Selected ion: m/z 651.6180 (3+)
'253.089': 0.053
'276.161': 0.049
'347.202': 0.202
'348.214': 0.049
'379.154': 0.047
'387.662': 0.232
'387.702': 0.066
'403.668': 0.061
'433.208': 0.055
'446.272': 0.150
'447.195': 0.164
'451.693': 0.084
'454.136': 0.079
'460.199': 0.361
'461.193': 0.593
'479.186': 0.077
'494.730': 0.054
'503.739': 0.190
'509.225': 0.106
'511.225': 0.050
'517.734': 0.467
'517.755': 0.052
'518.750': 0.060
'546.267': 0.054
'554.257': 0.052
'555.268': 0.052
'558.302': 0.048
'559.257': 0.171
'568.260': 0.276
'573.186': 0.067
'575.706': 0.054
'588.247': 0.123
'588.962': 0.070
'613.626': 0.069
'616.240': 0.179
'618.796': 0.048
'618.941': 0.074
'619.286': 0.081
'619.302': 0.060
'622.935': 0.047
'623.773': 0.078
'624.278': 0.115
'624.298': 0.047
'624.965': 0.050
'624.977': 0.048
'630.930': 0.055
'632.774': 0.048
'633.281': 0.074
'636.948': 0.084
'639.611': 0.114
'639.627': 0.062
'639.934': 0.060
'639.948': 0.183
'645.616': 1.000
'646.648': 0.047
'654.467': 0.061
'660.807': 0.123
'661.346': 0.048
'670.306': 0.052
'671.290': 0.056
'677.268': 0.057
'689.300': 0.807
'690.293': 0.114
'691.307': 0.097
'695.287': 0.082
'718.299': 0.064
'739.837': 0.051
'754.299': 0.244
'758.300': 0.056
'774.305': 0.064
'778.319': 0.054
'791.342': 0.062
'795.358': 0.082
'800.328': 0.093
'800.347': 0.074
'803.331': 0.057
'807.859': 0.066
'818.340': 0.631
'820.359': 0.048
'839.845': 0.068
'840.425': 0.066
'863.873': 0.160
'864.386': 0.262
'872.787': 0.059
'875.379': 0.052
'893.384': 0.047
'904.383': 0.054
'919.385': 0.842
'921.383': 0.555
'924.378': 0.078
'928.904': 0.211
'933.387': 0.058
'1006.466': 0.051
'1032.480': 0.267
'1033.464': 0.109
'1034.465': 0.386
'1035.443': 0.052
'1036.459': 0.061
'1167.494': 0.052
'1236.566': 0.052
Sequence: PEHDHTGFLTEY(ph)VATR
ID confidence: confident, 99%
PTMs: phosphorylation on Y12
Mass error: -7.4 ppm
Intensity explained: 65%
Bond coverage: 12 of 15
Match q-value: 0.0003
Source protein: Mitogen-activated protein kinase 3 (MAPK3, P27361)
Taxon: Homo sapiens
Termini: one end was not made by the enzyme
Residues the ladder does not order: P1-E2, A14-R16
Annotated peaks: y(3) = 347.202; y(4) = 446.272; y(5) = 689.300; y(6) = 818.340; y(7) = 919.385; y(7)^2+ = 460.199; y(8) = 1032.480; y(10) = 1236.566; y(10)^2+ = 618.796; y(13)^2+ = 795.358; y(14)^2+ = 863.873; b(4) = 479.186; b(5) = 616.240; b(7) = 774.305; b(7)^2+ = 387.662; b(8) = 921.383; b(8)^2+ = 461.193; b(9) = 1034.465; b(9)^2+ = 517.734; b(10)^2+ = 568.260; b(11)^2+ = 632.774; b(12)^2+ = 754.299; y(5)-18 = 671.290; y(6)-18 = 800.328; y(7)-17^2+ = 451.693; y(11)-17^2+ = 660.807; b(10)-18^2+ = 559.257; b(11)-18^2+ = 623.773; a(5) = 588.247; a(8) = 893.384; a(9) = 1006.466; parent-18^3+ = 645.616; y(10)^2+ 13C = 619.302; b(11)-18^2+ 13C = 624.278; b(11)^2+ 13C = 633.281

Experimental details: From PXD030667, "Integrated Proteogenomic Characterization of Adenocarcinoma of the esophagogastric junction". Sample species: Homo sapiens. Digestion was done with trypsin. The instrument was autoflex.